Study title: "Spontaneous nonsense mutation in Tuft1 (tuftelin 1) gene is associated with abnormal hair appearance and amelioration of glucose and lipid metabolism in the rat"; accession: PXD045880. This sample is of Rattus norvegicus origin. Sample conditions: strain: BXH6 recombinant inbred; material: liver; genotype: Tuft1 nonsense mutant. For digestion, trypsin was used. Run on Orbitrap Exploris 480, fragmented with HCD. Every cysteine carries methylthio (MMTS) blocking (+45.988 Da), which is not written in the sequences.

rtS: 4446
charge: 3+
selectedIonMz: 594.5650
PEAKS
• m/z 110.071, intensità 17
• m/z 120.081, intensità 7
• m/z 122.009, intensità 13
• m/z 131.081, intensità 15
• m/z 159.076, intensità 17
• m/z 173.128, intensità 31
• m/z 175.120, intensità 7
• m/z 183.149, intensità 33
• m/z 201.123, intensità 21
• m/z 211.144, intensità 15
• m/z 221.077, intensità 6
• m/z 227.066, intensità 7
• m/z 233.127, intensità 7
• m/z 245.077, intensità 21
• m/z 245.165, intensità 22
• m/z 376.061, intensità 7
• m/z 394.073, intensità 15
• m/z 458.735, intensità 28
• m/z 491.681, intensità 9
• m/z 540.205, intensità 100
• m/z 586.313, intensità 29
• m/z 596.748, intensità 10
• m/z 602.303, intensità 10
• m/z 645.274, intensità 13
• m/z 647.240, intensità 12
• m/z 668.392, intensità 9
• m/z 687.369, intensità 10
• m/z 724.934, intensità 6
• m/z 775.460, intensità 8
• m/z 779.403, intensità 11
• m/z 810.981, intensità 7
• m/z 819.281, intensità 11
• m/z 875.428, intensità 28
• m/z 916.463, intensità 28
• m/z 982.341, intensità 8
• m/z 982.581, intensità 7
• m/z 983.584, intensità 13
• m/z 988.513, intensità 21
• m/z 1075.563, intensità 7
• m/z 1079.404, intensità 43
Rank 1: EDCVPLPYGDHGECR
P(correct): 0.99
Modified residues: only the fixed ones | Formula: C72H108N20O25S4 | Calculated monoisotopic mass: 1780.6677 Da | Error: +3.0 ppm | Share of listed intensity explained: 47% | Bond coverage: 9 of 14 | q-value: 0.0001 | Order not shown by the fragments: E1-D2, G9-D10, H11-C14
Annotated peaks: [(175.120, "y1"), (647.240, "y5"), (819.281, "y7"), (982.341, "y8"), (491.681, "y8++"), (1079.404, "y9"), (540.205, "y9++"), (596.748, "y10++"), (645.274, "y11++"), (245.077, "b2"), (394.073, "b3"), (227.066, "b2-H2O"), (376.061, "b3-H2O"), (183.149, "int PL-CO"), (211.144, "int PL"), (110.071, "immonium H")]